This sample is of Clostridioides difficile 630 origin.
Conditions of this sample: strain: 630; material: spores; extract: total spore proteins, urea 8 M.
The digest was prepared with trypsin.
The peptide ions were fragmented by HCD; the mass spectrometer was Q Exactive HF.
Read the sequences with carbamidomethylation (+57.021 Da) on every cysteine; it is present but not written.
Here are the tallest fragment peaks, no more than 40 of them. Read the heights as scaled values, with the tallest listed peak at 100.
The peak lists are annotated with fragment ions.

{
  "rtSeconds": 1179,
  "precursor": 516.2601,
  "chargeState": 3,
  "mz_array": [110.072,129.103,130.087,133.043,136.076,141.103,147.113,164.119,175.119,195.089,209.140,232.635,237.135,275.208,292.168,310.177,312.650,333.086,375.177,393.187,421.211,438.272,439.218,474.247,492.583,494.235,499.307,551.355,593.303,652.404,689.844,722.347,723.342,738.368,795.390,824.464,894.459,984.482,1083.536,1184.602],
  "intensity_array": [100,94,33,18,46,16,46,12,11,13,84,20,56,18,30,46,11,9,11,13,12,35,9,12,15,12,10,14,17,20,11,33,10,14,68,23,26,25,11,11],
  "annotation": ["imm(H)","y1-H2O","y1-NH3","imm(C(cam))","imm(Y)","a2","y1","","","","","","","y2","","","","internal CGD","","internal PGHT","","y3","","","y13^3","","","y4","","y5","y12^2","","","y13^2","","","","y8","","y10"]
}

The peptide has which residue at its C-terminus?
Lysine (K).

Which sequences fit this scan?
APGHTVCGDTIYKK
Confidence: high
Other contenders: n/a